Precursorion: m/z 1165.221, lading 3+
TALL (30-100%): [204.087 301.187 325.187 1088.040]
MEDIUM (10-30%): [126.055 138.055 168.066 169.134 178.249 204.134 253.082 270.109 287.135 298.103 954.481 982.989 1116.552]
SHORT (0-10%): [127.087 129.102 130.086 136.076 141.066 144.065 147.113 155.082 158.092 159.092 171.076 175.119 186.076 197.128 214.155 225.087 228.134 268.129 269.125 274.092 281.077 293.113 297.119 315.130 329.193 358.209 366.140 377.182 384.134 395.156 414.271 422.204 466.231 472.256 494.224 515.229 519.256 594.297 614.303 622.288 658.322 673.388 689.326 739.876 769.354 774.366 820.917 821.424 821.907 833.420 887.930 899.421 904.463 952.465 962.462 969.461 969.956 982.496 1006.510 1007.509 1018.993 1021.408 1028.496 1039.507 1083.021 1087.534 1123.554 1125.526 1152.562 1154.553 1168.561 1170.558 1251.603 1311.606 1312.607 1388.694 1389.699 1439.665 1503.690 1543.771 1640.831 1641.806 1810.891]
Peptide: QE(cam)PVQFGEIGGHTQINYVQWYEC(cam)GTTIPGK, 20%; else (cam)-QEPVQFGEIGGHTQINYVQWYEC(cam)GTTIPGK, 15%
Measured neutral mass: 3492.641 Da
Explained peaks (first sequence): [(301.187, "y3"), (325.187, "internal-PVQ"), (204.134, "y2"), (298.103, "b2-NH3"), (287.135, "a2"), (315.130, "b2"), (962.462, "y9"), (147.113, "y1"), (1125.526, "y10"), (136.076, "imm Y"), (769.354, "b6-NH3"), (969.956, "b17-NH3^2"), (1312.607, "y11 isotope"), (1018.993, "b18-H2O^2"), (833.420, "y8"), (1311.606, "y11"), (494.224, "b4-NH3"), (1439.665, "y12"), (658.322, "internal-PVQFGE"), (414.271, "y4"), (129.102, "y1-H2O"), (969.461, "b17-H2O^2"), (1083.021, "b19-H2O^2"), (297.119, "b2-H2O"), (395.156, "b3-NH3"), (228.134, "internal-IGG"), (673.388, "y7"), (472.256, "internal-PVQF"), (887.930, "b16-H2O^2"), (899.421, "y15-H2O^2"), (519.256, "internal-QINY"), (159.092, "imm W"), (774.366, "b14-H2O^2"), (622.288, "b5-NH3"), (130.086, "y1-NH3"), (377.182, "internal-NYV")]

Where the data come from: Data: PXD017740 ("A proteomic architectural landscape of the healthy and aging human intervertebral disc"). This one is from Homo sapiens. Sample conditions: material: intervertebral disc; extract: 4M guanidine hydrochloride extract, tryptic peptides; fraction: high pH reversed-phase fraction 2. Peptides were produced with trypsin as the protease. Setup: Orbitrap Fusion Lumos, HCD.